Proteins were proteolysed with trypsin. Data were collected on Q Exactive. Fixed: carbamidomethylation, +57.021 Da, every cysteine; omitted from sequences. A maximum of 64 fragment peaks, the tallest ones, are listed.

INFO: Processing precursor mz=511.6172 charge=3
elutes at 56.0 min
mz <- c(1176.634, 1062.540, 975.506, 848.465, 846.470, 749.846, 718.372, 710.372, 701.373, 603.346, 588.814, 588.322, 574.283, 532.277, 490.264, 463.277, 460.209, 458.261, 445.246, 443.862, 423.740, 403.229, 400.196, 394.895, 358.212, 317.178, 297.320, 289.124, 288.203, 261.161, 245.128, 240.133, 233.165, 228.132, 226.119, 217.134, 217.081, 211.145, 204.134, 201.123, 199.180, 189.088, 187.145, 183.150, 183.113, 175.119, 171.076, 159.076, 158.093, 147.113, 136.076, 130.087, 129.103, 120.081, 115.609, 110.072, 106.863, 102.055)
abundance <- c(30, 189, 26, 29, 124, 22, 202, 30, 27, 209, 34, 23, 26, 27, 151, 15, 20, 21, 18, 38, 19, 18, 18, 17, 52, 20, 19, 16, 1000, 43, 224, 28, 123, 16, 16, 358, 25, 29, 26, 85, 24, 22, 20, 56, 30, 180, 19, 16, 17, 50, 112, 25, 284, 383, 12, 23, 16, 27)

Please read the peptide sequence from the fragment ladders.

The 3+ precursor at m/z 511.6172 corresponds to a neutral mass of 1531.830 Da.

y series, C-terminal residue first, counted from water plus a proton (19.018):
y1 175.119: +156.101 = R
y2 288.203: +113.084 = L/I
y3 403.229: +115.026 = D
y4 490.264: +87.035 = S
y5 603.346: +113.082 = L/I
y6 718.372: +115.026 = D
y7 846.470: +128.098 = K
y8 975.506: +129.036 = E
y9 1062.540: +87.034 = S
From the last y ion to the whole peptide (MH+): 470.30 = an open gap

b series read N-terminus first; origin at a proton (1.007):
b2 211.145: +210.138 = a mass that would fit L/I + P
b3 358.212: +147.067 = F

From b 358.212, y 1062.540 and the neutral mass: 113.09 = L/I

Reading, N- to C-terminus: {210.138}FLSEKDLSDLR (unresolved stretches are given as masses). Mass does not tell L from I, so L stands for either.

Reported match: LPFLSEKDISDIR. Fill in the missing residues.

210.138 Da is LP, whose residues add up to 210.137.
The peptide's calculated mass is 1531.825 Da.

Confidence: 99%
Ions assigned: imm. E (102.055); imm. F (120.081); y(1)-NH3 (158.093); y(1) (175.119); internal LS-H2O (183.113); a(2) (183.150); internal SE-CO (189.088); internal LS (201.123); b(2) (211.145); internal SE (217.081); internal PF-CO (217.134); internal FL-CO (233.165); internal PF (245.128); internal FL (261.161); y(2) (288.203); b(3) (358.212); y(3) (403.229); y(7)++ (423.740); internal PFLS (445.246); internal LSEK (458.261); y(4) (490.264); internal PFLSE (574.283); y(10)++ (588.322); y(5) (603.346); y(12)-H2O++ (701.373); y(12)++ (710.372); y(6) (718.372); y(7) (846.470); y(8) (975.506); y(9) (1062.540)